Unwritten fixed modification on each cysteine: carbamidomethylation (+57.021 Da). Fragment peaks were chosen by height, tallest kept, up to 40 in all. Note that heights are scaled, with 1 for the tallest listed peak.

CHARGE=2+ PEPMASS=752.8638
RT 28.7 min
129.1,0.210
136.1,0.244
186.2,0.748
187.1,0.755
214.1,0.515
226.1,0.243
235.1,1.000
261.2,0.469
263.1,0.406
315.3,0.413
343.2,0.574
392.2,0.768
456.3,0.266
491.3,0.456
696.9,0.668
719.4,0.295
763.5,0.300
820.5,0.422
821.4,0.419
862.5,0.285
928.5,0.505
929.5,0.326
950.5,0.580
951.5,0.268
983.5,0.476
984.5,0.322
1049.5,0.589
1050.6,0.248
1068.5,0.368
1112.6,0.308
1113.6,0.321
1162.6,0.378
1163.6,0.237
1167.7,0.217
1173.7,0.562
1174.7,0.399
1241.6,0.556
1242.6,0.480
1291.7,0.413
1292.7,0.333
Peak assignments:
m/z 186.2: a2
m/z 1049.5: y9
m/z 950.5: y8
m/z 343.2: b3
m/z 214.1: b2
m/z 928.5: b8-H2O
m/z 821.4: y7
m/z 1291.7: y11
m/z 315.3: y3
m/z 1162.6: y10
m/z 1292.7: y11 M+1
m/z 929.5: b8-H2O M+1
m/z 951.5: y8 M+1
m/z 456.3: b4
m/z 1050.6: y9 M+1
m/z 1163.6: y10 M+1
m/z 129.1: y1-H2O
Possible sequences:
  NVELVEFDEDPAK (99%)
Modifications: none | Calculated monoisotopic mass: 1503.7093 Da | Mass error: +2.5 ppm | Explained intensity: 40% | Cleavages seen: 6 of 12 | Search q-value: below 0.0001 | Protein match: Probable transcription termination protein NusA (nusA, A9A465) | Organism: Nitrosopumilus maritimus | Order taken from the database: N1-V2, F7-D10, P11-K13

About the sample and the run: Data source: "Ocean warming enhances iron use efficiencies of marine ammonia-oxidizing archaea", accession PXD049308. Species: Nitrosopumilus maritimus SCM1. Sample details: strain: SCM1; material: whole cells; medium: trace metal clean medium with 1 mM ammonia. Enzyme used for proteolysis: trypsin. Mass spectrometer used: Orbitrap Fusion. MS2 resolution: low (0.5 m/z tolerance).